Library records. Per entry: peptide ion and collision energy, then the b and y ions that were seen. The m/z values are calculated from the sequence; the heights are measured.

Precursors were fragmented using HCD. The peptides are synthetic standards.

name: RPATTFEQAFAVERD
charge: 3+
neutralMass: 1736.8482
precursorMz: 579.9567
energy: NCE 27
moz: [134.04, 254.16, 259.63, 290.15, 295.15, 337.68, 368.68, 402.21, 419.19, 426.25, 466.24, 468.23, 501.75, 518.26, 527.29, 575.29, 589.29, 610.81, 674.36, 736.36, 803.40, 807.40, 931.46, 935.46, 1002.50, 1064.50, 1220.61]
abundance: [50, 10, 10, 80, 10, 40, 180, 370, 240, 50, 550, 40, 680, 620, 260, 130, 1000, 70, 460, 980, 420, 500, 250, 150, 380, 30, 10]
ion: ["y1", "b2", "y4^2+", "y2", "y5^2+", "b6^2+", "y6^2+", "b7^2+", "y3", "b4", "b8^2+", "y8^2+", "b9^2+", "y4", "b5", "b10^2+", "y5", "b11^2+", "b6", "y6", "b7", "y7", "b8", "y8", "b9", "y9", "b11"]

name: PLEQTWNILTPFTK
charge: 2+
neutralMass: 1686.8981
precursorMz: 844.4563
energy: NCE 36
moz: [147.11, 211.14, 248.16, 340.19, 395.23, 468.25, 492.28, 569.29, 593.33, 706.41, 755.37, 819.50, 869.42, 933.54, 982.50, 1119.62, 1220.67, 1348.73, 1477.77]
abundance: [70, 390, 350, 270, 110, 170, 1000, 80, 270, 140, 50, 70, 80, 100, 70, 70, 50, 20, 20]
ion: ["y1", "b2", "y2", "b3", "y3", "b4", "y4", "b5", "y5", "y6", "b6", "y7", "b7", "y8", "b8", "y9", "y10", "y11", "y12"]

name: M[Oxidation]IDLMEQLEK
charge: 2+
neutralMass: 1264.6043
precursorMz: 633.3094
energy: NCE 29
moz: [147.11, 261.13, 276.16, 376.15, 389.24, 489.24, 517.30, 620.28, 646.34, 749.32, 777.38, 877.38, 890.47, 1005.49, 1118.58]
abundance: [90, 230, 80, 300, 90, 70, 110, 20, 230, 10, 360, 20, 270, 1000, 100]
ion: ["y1", "b2", "y2", "b3", "y3", "b4", "y4", "b5", "y5", "b6", "y6", "b7", "y7", "y8", "y9"]

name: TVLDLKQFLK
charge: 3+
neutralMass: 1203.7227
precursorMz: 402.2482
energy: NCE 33
moz: [147.11, 201.12, 204.14, 260.20, 388.76, 407.27, 446.27, 502.81, 535.32, 663.42, 776.50, 891.53]
abundance: [1000, 880, 150, 480, 480, 370, 460, 280, 520, 610, 460, 590]
ion: ["y1", "b2", "y3^2+", "y2", "y6^2+", "y3", "y7^2+", "y8^2+", "y4", "y5", "y6", "y7"]

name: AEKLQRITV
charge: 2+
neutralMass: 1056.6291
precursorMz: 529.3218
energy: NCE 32
moz: [118.09, 201.09, 219.13, 329.18, 363.72, 420.26, 429.28, 442.27, 470.78, 488.32, 493.80, 570.32, 616.38, 726.43, 729.46, 839.51, 857.56, 986.60]
abundance: [30, 180, 140, 50, 110, 60, 520, 130, 80, 160, 70, 20, 630, 80, 1000, 70, 460, 30]
ion: ["y1", "b2", "y2", "b3", "b6^2+", "b7^2+", "y7^2+", "b4", "b8^2+", "y4", "y8^2+", "b5", "y5", "b6", "y6", "b7", "y7", "y8"]

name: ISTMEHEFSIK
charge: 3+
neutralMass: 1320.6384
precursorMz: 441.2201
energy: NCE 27
moz: [147.11, 201.12, 260.20, 347.23, 380.70, 445.22, 494.30, 510.74, 561.27, 604.78, 623.34, 760.40, 889.44, 975.42, 1020.48, 1062.46]
abundance: [260, 120, 50, 70, 90, 70, 90, 230, 390, 1000, 120, 220, 210, 10, 150, 20]
ion: ["y1", "b2", "y2", "y3", "y6^2+", "y7^2+", "y4", "y8^2+", "y9^2+", "y10^2+", "y5", "y6", "y7", "b8", "y8", "b9"]

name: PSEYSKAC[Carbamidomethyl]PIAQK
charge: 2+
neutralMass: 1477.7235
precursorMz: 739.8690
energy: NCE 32
moz: [147.11, 275.17, 314.13, 346.21, 477.20, 556.35, 691.34, 716.38, 763.36, 787.41, 915.51, 923.39, 1002.54, 1165.60, 1204.57]
abundance: [400, 490, 720, 980, 640, 650, 710, 610, 430, 830, 680, 670, 1000, 730, 480]
ion: ["y1", "y2", "b3", "y3", "b4", "y5", "y12^2+", "y6", "b7", "y7", "y8", "b8", "y9", "y10", "b11"]

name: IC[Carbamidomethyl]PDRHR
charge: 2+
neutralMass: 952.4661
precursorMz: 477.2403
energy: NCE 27
moz: [175.12, 274.12, 312.18, 340.68, 420.70, 486.20, 642.30, 680.36, 779.36, 840.39]
abundance: [1000, 610, 200, 580, 530, 90, 160, 440, 670, 70]
ion: ["y1", "b2", "y2", "y5^2+", "y6^2+", "b4", "b5", "y5", "b6", "y6"]

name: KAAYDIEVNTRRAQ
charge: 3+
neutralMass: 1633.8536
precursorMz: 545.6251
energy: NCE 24
moz: [147.08, 200.14, 271.18, 275.14, 422.74, 434.24, 487.26, 543.80, 549.27, 601.32, 682.85, 718.37, 753.89, 791.39]
abundance: [80, 130, 50, 20, 230, 30, 20, 240, 70, 130, 170, 630, 1000, 40]
ion: ["y1", "b2", "b3", "b5^2+", "y7^2+", "b4", "y8^2+", "y9^2+", "b5", "y10^2+", "y11^2+", "y12^2+", "y13^2+", "b7"]

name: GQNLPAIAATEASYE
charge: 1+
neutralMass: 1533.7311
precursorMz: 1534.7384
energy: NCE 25
moz: [300.13, 413.21, 510.27, 581.30, 694.39, 699.28, 765.43, 770.32, 836.46, 841.36, 937.51, 954.44, 1066.55, 1122.53, 1137.59, 1224.62, 1235.62, 1349.66, 1387.69]
abundance: [80, 160, 50, 140, 690, 30, 540, 60, 450, 150, 270, 120, 280, 1000, 480, 260, 120, 60, 150]
ion: ["b3", "b4", "b5", "b6", "b7", "y6", "b8", "y7", "b9", "y8", "b10", "y9", "b11", "y11", "b12", "b13", "y12", "y13", "b14"]

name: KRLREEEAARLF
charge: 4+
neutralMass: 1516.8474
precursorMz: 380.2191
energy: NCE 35
moz: [166.09, 253.66, 271.50, 277.70, 279.17, 314.51, 342.22, 406.74, 413.90, 435.27, 451.60, 463.92, 471.26, 506.31, 506.78, 542.30, 577.35]
abundance: [550, 10, 20, 40, 110, 50, 110, 480, 850, 550, 10, 10, 660, 1000, 130, 130, 240]
ion: ["y1", "y4^2+", "b6^3+", "b4^2+", "y2", "b7^3+", "b5^2+", "b6^2+", "b10^3+", "y3", "b11^3+", "y11^3+", "b7^2+", "y4", "b8^2+", "b9^2+", "y5"]

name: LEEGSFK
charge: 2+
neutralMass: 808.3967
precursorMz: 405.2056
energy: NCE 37
moz: [147.11, 243.13, 294.18, 381.21, 438.23, 567.28, 696.32]
abundance: [1000, 270, 800, 270, 480, 400, 340]
ion: ["y1", "b2", "y2", "y3", "y4", "y5", "y6"]